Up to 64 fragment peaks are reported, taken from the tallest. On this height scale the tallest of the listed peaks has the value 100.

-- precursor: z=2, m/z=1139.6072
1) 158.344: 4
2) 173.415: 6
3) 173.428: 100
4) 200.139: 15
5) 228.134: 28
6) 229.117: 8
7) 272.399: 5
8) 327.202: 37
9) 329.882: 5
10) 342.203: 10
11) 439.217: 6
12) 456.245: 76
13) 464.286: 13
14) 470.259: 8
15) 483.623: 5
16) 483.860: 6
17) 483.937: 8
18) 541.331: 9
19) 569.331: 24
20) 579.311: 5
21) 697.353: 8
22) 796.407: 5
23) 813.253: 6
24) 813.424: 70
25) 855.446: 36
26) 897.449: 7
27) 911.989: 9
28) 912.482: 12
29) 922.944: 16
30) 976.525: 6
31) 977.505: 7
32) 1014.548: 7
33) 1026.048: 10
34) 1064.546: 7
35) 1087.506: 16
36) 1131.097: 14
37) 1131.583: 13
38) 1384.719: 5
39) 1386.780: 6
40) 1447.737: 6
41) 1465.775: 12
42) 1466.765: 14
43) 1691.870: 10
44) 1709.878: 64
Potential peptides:
- NLVEIPIDENKSIPHDFIGK [90%]
PTMs: none | Precursor error: -0.3 ppm | Cleavages seen: 8 of 19 | From protein: Small ribosomal subunit protein uS5 (rpsE, C0CVH0) | Protein positions: 72-91 | Taxon: [Clostridium] asparagiforme | Measured neutral mass: 2277.200 Da
Annotated peaks:
200.139  a2
228.134  b2
229.117  internal-VE
327.202  b3
342.203  internal-LVE
439.217  b4-NH3
456.245  b4
464.286  y4
541.331  a5
569.331  b5
579.311  y5
697.353  internal-PIDENK
796.407  y7-NH3
813.424  y7
855.446  y15^2
911.989  y16^2
912.482  y16^2+i
1026.048  y18^2
1131.097  precursor-NH3^2
1384.719  y12
1465.775  b13
1691.870  y15-H2O
1709.878  y15

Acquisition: The sample: material: cell lysate; treatment: vehicle (DMSO); time: 4 h. Digest: trypsin. Recorded on Orbitrap Fusion.